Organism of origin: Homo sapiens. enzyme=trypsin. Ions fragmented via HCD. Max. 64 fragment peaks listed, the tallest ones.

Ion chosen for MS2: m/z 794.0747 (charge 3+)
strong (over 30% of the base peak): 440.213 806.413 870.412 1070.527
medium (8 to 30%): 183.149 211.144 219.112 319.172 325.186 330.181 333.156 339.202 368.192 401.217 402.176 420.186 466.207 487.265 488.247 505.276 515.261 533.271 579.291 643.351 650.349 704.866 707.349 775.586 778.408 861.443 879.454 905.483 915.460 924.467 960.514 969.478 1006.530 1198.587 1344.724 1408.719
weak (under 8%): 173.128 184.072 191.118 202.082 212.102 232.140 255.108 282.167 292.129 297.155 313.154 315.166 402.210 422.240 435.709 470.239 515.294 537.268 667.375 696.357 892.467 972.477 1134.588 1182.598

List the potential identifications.
FANSLPINDPLQTVYQLM[+15.9949]SGR (confidence 99%)

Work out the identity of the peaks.
mz,ion
870.41,y7
440.21,int(PIND)
806.41,y7-CH4SO
1070.53,y9
533.27,b5
707.35,y6
579.29,y5
515.26,b5-H2O
924.47,y16++
969.48,y8
1198.59,y10
402.18,b4-H2O
1006.53,y9-CH4SO
505.28,a5
183.15,int(LP-CO)
420.19,b4
319.17,y3
466.21,y4
211.14,int(LP)
339.20,int(PLQ)
1408.72,y12
333.16,b3
650.35,int(PINDPL)
905.48,y8-CH4SO
915.46,y16-H2O++
325.19,int(PIN)
219.11,b2
643.35,y6-CH4SO
1344.72,y12-CH4SO
704.87,y12++
292.13,int(YQ)
1134.59,y10-CH4SO
515.29,y5-CH4SO
435.71,y7++
315.17,int(NSL)
696.36,y12-NH3++
972.48,b9
202.08,int(NS)
184.07,int(NS-H2O)
191.12,a2
537.27,int(PINDP)
297.16,int(NSL-H2O)
232.14,y2
892.47,y16-CH4SO++
402.21,y4-CH4SO

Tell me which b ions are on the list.
b2, b3, b4, b5 and b9.

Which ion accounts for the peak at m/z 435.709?
Identity of m/z 435.709: y7++ - the last 7 residues (YQLMSGR), charge 2+.

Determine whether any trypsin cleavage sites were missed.
None present.

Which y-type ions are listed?
y2, y3, y4, y5, y6, y7, y8, y9, y10, y12 and y16.